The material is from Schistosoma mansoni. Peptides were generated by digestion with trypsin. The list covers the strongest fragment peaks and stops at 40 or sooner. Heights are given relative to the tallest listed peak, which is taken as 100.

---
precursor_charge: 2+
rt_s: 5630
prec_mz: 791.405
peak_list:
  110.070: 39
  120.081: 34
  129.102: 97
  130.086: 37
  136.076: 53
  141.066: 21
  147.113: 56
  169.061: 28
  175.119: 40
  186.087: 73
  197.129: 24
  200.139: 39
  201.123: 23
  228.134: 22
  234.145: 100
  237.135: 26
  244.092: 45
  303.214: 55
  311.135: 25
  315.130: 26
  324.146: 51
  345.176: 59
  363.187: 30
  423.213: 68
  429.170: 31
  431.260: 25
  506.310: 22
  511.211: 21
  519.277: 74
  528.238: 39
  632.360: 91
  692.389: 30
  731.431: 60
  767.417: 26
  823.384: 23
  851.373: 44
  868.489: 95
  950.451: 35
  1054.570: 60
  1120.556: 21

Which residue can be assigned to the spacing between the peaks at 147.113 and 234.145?
Gap: 87.032 | Match: serine (S) | Residue mass: 87.032

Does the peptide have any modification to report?
No, none to report.

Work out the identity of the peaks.
y1 +K 147.11
y2 +S 234.15
y3 +E 363.19
y5 +GV 519.28
y6 +L 632.36
y7 +V 731.43
y8 +H 868.49
y9 +W 1054.57
b2 +AN 186.09
b3 +E 315.13
b4 +N 429.17
b5 +V 528.24
b7 +WH 851.37
b8 +V 950.45
b10 +LG 1120.56
y1-H2O 129.10
y1-NH3 130.09
y3-H2O 345.18
b2-NH3 169.06
b5-NH3 511.21
a7 823.38
int. HV 237.14
int. NE 244.09
int. WH 324.15
int. VWH 423.21
immonium H 110.07

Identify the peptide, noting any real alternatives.
ANENVWHVLGVESK
Estimated confidence: very strong, 99%

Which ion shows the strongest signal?
The peak at m/z 234.145 comes from y2, that is, the last 2 residues (SK), charge 1+.